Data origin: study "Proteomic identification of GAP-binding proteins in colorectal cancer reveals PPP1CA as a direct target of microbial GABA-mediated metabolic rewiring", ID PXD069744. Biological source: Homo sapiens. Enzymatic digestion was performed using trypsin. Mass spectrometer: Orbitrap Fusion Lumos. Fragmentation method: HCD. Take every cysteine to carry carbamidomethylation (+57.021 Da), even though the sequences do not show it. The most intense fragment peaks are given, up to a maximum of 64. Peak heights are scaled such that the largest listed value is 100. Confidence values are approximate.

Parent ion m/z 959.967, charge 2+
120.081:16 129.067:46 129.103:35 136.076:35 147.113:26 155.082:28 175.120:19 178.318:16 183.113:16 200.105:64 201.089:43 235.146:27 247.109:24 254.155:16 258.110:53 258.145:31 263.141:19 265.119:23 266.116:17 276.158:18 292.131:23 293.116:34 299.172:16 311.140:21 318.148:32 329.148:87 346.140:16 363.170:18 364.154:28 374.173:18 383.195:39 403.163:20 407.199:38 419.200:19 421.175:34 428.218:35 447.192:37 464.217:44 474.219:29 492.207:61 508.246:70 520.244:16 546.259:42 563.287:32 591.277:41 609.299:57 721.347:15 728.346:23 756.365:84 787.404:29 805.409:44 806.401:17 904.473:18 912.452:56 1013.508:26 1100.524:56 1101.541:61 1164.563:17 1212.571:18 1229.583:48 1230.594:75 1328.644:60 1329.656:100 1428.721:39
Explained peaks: 120.08 -> imm F, 129.07 -> b2, 129.10 -> y1-H2O, 136.08 -> imm Y, 147.11 -> y1, 200.11 -> b3, 201.09 -> internal-AE, 235.15 -> internal-YV-CO, 258.11 -> internal-GAE, 258.15 -> y2-H2O, 263.14 -> internal-YV, 265.12 -> internal-EY-CO, 276.16 -> y2, 293.12 -> internal-EY, 311.14 -> b4-H2O, 329.15 -> b4, 346.14 -> internal-AEY-H2O, 364.15 -> internal-AEY, 407.20 -> y3, 421.18 -> internal-GAEY, 464.22 -> a5, 492.21 -> b5, 508.25 -> y4, 563.29 -> a6, 591.28 -> b6, 609.30 -> y5, 756.37 -> y6, 912.45 -> y8, 1013.51 -> y9, 1100.52 -> y10, 1212.57 -> y11-NH3, 1229.58 -> y11, 1328.64 -> y12
Sequences that fit:
  AGAEYVVESTGVFTTMEK	very high
Theoretical neutral mass: 1917.9030 Da; Matched intensity: 59%; Backbone bonds with an ion: 15 of 17; Organism: Homo sapiens; Precursor neutral mass: 1917.919 Da; Termini: one end was not made by the enzyme; Residues whose order the peaks leave open: A1-G2, G11-V12